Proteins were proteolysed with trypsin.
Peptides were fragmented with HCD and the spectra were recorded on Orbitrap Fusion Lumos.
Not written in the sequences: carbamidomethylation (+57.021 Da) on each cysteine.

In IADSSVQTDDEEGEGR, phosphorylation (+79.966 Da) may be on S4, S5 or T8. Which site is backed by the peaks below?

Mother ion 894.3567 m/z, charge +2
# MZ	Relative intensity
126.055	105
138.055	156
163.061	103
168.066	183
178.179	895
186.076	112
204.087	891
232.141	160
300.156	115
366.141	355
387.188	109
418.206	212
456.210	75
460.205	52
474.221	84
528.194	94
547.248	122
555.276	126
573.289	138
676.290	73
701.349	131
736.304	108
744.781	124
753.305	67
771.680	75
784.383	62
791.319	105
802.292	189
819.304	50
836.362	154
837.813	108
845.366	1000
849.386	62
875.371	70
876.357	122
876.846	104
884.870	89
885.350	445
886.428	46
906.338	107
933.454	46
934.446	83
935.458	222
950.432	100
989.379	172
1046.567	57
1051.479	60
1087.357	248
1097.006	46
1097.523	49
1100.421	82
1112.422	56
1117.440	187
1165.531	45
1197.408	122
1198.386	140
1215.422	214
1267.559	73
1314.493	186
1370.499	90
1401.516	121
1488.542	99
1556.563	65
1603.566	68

y9 at 1087.357, y10 at 1215.422 and y11 at 1314.493: consistent with T8, not with S5. The ion evidence from y9 at 1087.357, y10 at 1215.422 and y11 at 1314.493 matches a modified T8 and not a modification on S4. The location is T8: IADSSVQT[+79.9663]DDEEGEGR.

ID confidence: 95%
Ions assigned: y2 (232.141), b3 (300.156), b4 (387.188), y4 (418.206), b5-H2O (456.210), b5 (474.221), y5 (547.248), b6-H2O (555.276), b6 (573.289), y6 (676.290), b7 (701.349), y13++ (744.781), y14-H3PO4++ (753.305), b8-H3PO4 (784.383), y7 (791.319), y14++ (802.292), y15++ (837.813), prec-H3PO4++ (845.366), prec-H2O++ (885.350), y8 (906.338), y9-H3PO4 (989.379), y9 (1087.357), b10 (1112.422), y10-H3PO4 (1117.440), y10-H2O (1197.408), y10-NH3 (1198.386), y10 (1215.422), y11 (1314.493), b12 (1370.499), y12 (1401.516), y13 (1488.542), b14 (1556.563), y14 (1603.566)